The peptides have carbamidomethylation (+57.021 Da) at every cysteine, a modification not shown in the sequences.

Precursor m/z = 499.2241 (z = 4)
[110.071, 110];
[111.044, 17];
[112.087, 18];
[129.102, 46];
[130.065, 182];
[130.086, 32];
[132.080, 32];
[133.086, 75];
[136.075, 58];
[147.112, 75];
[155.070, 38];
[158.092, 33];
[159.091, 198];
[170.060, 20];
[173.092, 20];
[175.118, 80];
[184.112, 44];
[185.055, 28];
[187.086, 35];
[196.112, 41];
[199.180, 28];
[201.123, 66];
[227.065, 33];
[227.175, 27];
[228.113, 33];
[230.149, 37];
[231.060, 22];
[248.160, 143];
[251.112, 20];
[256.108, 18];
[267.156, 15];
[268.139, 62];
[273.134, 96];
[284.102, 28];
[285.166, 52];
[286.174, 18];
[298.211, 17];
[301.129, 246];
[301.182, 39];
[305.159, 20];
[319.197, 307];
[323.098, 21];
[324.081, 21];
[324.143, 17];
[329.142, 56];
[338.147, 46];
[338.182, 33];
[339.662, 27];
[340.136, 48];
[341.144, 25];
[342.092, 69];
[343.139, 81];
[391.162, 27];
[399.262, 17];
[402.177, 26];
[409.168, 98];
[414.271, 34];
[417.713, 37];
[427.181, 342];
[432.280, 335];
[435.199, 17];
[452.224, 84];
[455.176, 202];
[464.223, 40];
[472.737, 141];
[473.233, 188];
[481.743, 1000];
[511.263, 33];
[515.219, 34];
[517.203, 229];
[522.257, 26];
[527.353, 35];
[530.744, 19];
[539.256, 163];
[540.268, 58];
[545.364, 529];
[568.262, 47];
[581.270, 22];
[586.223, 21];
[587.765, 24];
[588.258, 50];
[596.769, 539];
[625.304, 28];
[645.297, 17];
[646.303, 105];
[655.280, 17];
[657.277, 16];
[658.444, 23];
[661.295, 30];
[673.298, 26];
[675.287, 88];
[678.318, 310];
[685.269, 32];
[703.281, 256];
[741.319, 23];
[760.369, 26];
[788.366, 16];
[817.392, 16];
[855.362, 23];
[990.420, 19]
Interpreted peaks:
110.071	Imm-H
112.087	Imm-R-NH3
136.075	Imm-Y
158.092	y1-NH3
159.091	Imm-W
175.118	y1
231.060	int DD
273.134	a2
285.166	int QR
301.129	b2
338.182	y2
339.662	y5++
341.144	int PEN
343.139	b5-H2O++
402.177	b3
417.713	y6++
435.199	y3-NH3
452.224	y3
472.737	y7-H2O++
473.233	y7-NH3++
481.743	y7++
511.263	int QRPE
515.219	int DDQR
517.203	b4
530.744	y8-NH3++
539.256	y8++
581.270	y4
587.765	y9-H2O++
588.258	y9-NH3++
596.769	y9++
646.303	y10++
661.295	y5-NH3
675.287	a5
678.318	y5
685.269	b5-H2O
703.281	b5
817.392	y6-NH3
First choice: HYTDWVDDQRPENYR - very high
Chemical formula: C87H120N26O29
Share of listed intensity explained: 54%
From protein: Cholinesterase (BCHE, P06276)
Position in protein: 400-414
Order taken from the database: H1-Y2

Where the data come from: The material is from Homo sapiens. Fragmentation used: HCD.